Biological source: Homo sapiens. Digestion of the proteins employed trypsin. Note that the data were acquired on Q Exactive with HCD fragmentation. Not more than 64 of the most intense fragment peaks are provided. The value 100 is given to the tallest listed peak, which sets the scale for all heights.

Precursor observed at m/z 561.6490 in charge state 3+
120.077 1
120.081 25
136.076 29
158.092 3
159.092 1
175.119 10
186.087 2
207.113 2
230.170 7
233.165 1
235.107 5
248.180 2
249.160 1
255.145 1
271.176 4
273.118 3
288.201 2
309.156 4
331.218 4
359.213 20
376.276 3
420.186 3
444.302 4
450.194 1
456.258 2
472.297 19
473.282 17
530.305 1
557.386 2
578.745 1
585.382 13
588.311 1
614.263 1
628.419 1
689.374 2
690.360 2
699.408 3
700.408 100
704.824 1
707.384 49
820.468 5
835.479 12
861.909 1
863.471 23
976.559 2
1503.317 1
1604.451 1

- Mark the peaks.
  120.081  imm. F
136.076  imm. Y
158.092  y1-17
175.119  y1
186.087  GQ internal
207.113  FS-28 internal
230.170  whole tag
235.107  FS internal
271.176  y2-17
273.118  SGQ internal
288.201  y2
331.218  a1
359.213  b1
420.186  FSGQ internal
444.302  a2
456.258  y4-17
472.297  b2
473.282  y4
557.386  a3
585.382  b3
689.374  y6-18
690.360  y6-17
700.408  b4
707.384  y6
820.468  y7
835.479  a5
863.471  b5
976.559  b6

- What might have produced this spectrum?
  [TMT6plex]-EILDYIFSGQIR
How sure: 99%